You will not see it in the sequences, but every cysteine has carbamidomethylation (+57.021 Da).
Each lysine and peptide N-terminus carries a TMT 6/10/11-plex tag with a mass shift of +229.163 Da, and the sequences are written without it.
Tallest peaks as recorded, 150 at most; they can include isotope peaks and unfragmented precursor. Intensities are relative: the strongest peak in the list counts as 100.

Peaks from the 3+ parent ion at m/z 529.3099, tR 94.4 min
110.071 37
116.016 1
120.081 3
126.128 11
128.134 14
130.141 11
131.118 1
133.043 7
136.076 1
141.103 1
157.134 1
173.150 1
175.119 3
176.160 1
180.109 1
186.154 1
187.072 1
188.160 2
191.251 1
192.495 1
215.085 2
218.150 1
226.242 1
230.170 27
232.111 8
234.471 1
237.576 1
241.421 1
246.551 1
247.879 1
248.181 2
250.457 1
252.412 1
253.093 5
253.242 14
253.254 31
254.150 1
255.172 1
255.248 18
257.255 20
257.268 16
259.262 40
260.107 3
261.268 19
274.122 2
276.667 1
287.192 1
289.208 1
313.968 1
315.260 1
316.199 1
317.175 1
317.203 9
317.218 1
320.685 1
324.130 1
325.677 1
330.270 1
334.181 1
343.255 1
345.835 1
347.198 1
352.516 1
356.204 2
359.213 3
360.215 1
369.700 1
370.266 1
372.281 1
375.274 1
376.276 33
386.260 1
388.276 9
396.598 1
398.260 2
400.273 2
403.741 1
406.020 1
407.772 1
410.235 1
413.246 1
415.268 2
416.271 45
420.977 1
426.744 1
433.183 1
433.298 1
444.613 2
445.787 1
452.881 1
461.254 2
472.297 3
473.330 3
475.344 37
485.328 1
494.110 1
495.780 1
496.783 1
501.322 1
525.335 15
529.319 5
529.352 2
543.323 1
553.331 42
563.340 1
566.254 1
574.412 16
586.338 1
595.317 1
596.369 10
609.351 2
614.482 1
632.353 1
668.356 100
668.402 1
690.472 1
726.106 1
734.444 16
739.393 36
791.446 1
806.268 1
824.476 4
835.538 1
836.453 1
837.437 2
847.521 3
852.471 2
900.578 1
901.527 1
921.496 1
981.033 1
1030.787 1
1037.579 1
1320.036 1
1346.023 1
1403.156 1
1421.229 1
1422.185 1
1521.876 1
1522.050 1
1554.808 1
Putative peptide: SVHDALCVVK
Chance of being right: 99%
PTMs: only the fixed ones
Chemical formula: C64[13C]8H122N16[15N]2O19S
Intensity explained: 63%
Cleavages seen: 9 of 9
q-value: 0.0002
From protein: T-complex protein 1 subunit alpha (MGAL_10B085441, A0A8B6DIG2)
Location: 402-411
Neutral mass: 1584.908 Da
Order not shown by the fragments: none
Marked peaks: 376.276 y1+ +K, 475.344 y2+ +V, 574.412 y3+ +V, 734.444 y4+ +C, 847.521 y5+ +L, 317.203 b1+ +S, 416.271 b2+ +V, 553.331 b3+ +H, 668.356 b4+ +D, 739.393 b5+ +A, 852.471 b6+ +L, 426.744 b6++, 359.213 y4-NH3++, 398.260 b2-H2O+, 325.677 b4-H2O++, 289.208 a1+, 388.276 a2+, 525.335 a3+, 187.072 internal DA, 232.111 internal CV-CO, 253.093 internal HD, 260.107 internal CV, 274.122 internal LC, 324.130 internal HDA, 110.071 immonium H, 133.043 immonium C(cam), 230.170 cleaved tag, 126.128 tag reporter, 128.134 tag reporter, 130.141 tag reporter

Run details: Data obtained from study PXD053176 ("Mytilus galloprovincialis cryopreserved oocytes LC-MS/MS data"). The sample was prepared from Mytilus galloprovincialis. The protein sample was treated with trypsin for digestion. Instrument used: LTQ Orbitrap Elite.